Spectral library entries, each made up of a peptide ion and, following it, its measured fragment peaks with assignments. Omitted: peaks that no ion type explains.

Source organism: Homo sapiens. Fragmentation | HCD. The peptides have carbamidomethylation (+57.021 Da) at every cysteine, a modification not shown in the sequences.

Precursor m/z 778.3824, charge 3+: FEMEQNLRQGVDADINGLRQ
101.071|8 <Q immonium>
102.055|9 <E immonium>
104.053|8 <M immonium>
120.081|100 <F immonium>
143.117|21 <internal GL-CO>
171.113|45 <internal GL>
187.070|8 <internal DA>
249.123|68 <a2>
261.090|10 <internal EM>
277.118|92 <b2>
473.284|8 <y4>
587.326|37 <y5>
700.411|30 <y6>
721.373|6 <y13^2>
772.372|17 <precursor-H2O^3>
815.437|13 <y7>
834.936|28 <y15^2>
898.973|35 <y16^2>
963.494|51 <y17^2>
1001.494|39 <y9>
1029.012|97 <y18^2>
ID confidence: 99%

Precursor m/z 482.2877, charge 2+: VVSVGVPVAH
110.072|10 <H immonium>
143.119|6 <internal VA-CO>
156.078|29 <y1>
159.114|16 <internal VS-CO>
169.135|9 <internal VP-CO>
171.113|2 <internal VA>
171.150|100 <a2>
187.109|12 <internal VS>
197.130|7 <internal VP>
199.145|39 <b2>
209.105|6 <y2-H2O>
227.115|31 <y2>
244.131|8 <internal SVG>
268.167|38 <b3-H2O>
286.178|10 <b3>
326.183|2 <y3>
343.199|3 <internal VSVG>
367.235|2 <b4-H2O>
423.238|86 <y4>
522.307|2 <y5>
579.328|24 <y6>
678.403|6 <y7>
765.429|30 <y8>
ID confidence: 99%

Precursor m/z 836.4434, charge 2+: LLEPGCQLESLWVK
102.055|3 <E immonium>
129.102|11 <y1-H2O>
130.086|11 <y1-NH3>
133.043|8 <C(cam) immonium>
147.113|21 <y1>
155.081|4 <internal PG>
159.091|10 <W immonium>
199.180|51 <a2>
201.123|4 <internal SL>
218.059|4 <internal GC>
227.175|45 <b2>
243.134|7 <internal LE>
246.182|17 <y2>
289.095|3 <internal CQ>
315.110|4 <internal PGC>
356.218|4 <b3>
432.258|9 <y3>
443.166|4 <internal PGCQ>
556.255|3 <internal PGCQL>
581.795|3 <y9^2>
632.372|10 <y5>
658.836|100 <y11^2>
685.291|6 <internal PGCQLE>
761.415|13 <y6>
874.496|11 <y7>
1002.542|8 <y8>
1219.593|9 <y10>
1316.663|33 <y11>
ID confidence: 99%

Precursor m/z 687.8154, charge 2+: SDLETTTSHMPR
102.055|8 <E immonium>
110.071|8 <H immonium>
175.072|10 <a2>
175.120|12 <y1>
201.123|11 <internal DL-CO>
203.066|40 <b2>
229.119|6 <internal DL>
243.135|13 <internal LE>
272.172|33 <y2>
288.157|7 <a3>
316.150|48 <b3>
403.211|21 <y3>
415.208|8 <y7^2>
445.193|19 <b4>
465.727|20 <y8^2>
528.236|5 <b5-H2O>
530.245|19 <y9^2>
540.272|19 <y4>
586.791|27 <y10^2>
627.306|29 <y5>
678.819|24 <precursor-H2O^2>
728.351|54 <y6>
829.399|56 <y7>
930.448|100 <y8>
1059.487|74 <y9>
ID confidence: 99%